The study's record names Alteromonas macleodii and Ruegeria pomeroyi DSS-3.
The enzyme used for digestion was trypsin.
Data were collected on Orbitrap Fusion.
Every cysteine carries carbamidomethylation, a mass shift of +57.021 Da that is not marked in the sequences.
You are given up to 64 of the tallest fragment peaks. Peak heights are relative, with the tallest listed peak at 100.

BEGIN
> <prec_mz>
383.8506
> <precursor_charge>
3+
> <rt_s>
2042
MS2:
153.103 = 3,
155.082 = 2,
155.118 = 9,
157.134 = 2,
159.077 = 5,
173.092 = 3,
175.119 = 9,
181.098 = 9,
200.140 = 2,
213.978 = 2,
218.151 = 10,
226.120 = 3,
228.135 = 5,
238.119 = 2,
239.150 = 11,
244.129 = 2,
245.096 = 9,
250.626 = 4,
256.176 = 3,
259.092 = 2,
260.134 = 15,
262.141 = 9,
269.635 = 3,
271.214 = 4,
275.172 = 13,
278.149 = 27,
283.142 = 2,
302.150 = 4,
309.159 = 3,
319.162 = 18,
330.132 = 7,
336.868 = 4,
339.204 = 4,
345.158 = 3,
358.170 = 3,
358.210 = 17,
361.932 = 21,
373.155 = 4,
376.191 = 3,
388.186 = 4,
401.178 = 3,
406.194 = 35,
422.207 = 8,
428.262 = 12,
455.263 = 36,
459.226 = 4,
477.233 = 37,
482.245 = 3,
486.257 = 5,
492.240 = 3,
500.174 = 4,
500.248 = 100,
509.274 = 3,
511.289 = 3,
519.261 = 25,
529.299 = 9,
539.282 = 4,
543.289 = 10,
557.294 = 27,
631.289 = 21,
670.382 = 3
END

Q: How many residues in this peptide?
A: It contains 10 residues.

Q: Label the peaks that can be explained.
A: 200.140 -> y2-H2O; 218.151 -> y2; 228.135 -> y5-CH4SO++; 239.150 -> b2-NH3; 250.626 -> b4++; 256.176 -> b2; 260.134 -> y5++; 275.172 -> y3; 358.210 -> y4-CH4SO; 373.155 -> internal PM[Oxidation]GA; 401.178 -> internal RED; 422.207 -> y4; 455.263 -> y5-CH4SO; 500.248 -> b4; 519.261 -> y5; 631.289 -> b5

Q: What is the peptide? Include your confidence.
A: VREDMPM[Oxidation]GAK (prob. 99%)

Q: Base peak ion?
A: m/z 500.248 is identified as b4, representing the first 4 residues (VRED), charge 1+.